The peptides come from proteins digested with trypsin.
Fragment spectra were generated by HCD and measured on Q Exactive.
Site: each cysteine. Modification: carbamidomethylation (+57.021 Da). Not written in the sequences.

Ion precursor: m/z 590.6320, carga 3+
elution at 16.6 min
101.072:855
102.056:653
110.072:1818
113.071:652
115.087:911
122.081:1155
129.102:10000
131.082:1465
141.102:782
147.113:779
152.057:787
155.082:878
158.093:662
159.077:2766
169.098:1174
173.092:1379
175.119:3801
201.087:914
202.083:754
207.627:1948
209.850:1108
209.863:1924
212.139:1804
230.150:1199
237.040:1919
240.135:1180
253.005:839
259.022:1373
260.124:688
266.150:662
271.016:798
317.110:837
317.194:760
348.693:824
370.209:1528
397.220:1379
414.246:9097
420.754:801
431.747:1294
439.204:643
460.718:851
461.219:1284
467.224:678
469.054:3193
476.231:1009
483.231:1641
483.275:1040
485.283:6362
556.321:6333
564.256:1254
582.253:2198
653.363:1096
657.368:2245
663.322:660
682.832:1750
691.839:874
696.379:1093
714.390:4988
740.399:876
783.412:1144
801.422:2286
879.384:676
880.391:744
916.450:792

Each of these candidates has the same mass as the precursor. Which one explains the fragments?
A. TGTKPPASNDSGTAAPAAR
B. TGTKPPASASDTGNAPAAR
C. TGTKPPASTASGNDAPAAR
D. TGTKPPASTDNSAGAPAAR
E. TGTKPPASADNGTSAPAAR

Option: A; peptide: TGTKPPASNDSGTAAPAAR. b and y ions matched to peaks: 15 for A, 10 for B, 10 for C, 10 for D and 10 for E.

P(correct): 99%
Fragment ions:
m/z 131.082: a2
m/z 141.102: int PA-CO
m/z 155.082: int TA-H2O
m/z 158.093: y1-NH3
m/z 159.077: b2
m/z 169.098: int PA
m/z 173.092: int TA
m/z 175.119: y1
m/z 202.083: int SN
m/z 207.627: y4++
m/z 212.139: int TK-H2O
m/z 230.150: int TK
m/z 240.135: int AAP
m/z 260.124: b3
m/z 266.150: int PPA
m/z 317.110: int SND
m/z 317.194: y3
m/z 348.693: y8-H2O++
m/z 370.209: b4-H2O
m/z 397.220: y4-NH3
m/z 414.246: y4
m/z 467.224: int PPASN
m/z 476.231: b10-H2O++
m/z 485.283: y5
m/z 556.321: y6
m/z 582.253: int PPASND
m/z 653.363: b7
m/z 657.368: y7
m/z 682.832: y15-H2O++
m/z 691.839: y15++
m/z 696.379: y8-H2O
m/z 714.390: y8
m/z 740.399: b8
m/z 783.412: y9-H2O
m/z 801.422: y9
m/z 916.450: y10